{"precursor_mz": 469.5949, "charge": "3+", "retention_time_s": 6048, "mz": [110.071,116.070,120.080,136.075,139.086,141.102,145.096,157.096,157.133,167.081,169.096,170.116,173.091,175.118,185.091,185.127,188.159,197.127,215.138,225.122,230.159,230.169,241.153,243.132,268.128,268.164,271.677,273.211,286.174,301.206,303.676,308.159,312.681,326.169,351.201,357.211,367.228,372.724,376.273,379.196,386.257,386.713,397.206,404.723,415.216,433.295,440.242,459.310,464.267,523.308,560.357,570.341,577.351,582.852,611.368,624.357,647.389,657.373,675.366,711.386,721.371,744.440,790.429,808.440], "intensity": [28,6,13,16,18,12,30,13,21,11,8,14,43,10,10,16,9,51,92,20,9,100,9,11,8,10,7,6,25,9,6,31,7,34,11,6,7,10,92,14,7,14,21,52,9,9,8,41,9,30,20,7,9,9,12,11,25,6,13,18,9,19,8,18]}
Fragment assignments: 376.273 (y1 +K(tmt)); 523.308 (y2 +M(ox)); 624.357 (y3 +T); 312.681 (y3^2); 711.386 (y4 +S); 808.440 (y5 +P); 404.723 (y5^2); 440.242 (y6^2 +A); 243.132 (b2 +EI); 415.216 (b4 +TA); 459.310 (y2-64); 560.357 (y3-64); 303.676 (y3-18^2); 647.389 (y4-64); 744.440 (y5-64); 790.429 (y5-18); 372.724 (y5-64^2); 225.122 (b2-18); 326.169 (b3-18); 397.206 (b4-18); 215.138 (a2); 268.164 (int. ITA-18); 286.174 (int. ITA); 357.211 (int. TALA); 230.169 (whole tag)
Assignment: EITALAPSTM(ox)K(tmt), 0.99
Mods: oxidation on M10 and a TMT 6/10/11-plex tag on K11
Monoisotopic mass: 1405.7690 Da
Precursor mass error: -4.3 ppm
Intensity explained: 56%
Bonds covered: 8 of 10
Observed mass: 1405.763 Da
Residues whose order the peaks leave open: E1-I2, T3-A4

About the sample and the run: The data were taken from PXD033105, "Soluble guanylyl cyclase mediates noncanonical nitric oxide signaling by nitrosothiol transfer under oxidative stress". The study covers Mus musculus and Rattus norvegicus. The study asks how soluble guanylyl cyclase (GC1) alpha subunit transfers nitrosothiols to other proteins (transnitrosation) under oxidative stress, including to oxidized thioredoxin 1 and RhoA. Cysteine S-nitrosation targets were identified by TMT-labelled quantitative proteomics with biotin-switch enrichment of modified peptides. The sample was digested using trypsin. Instrument = Q Exactive HF.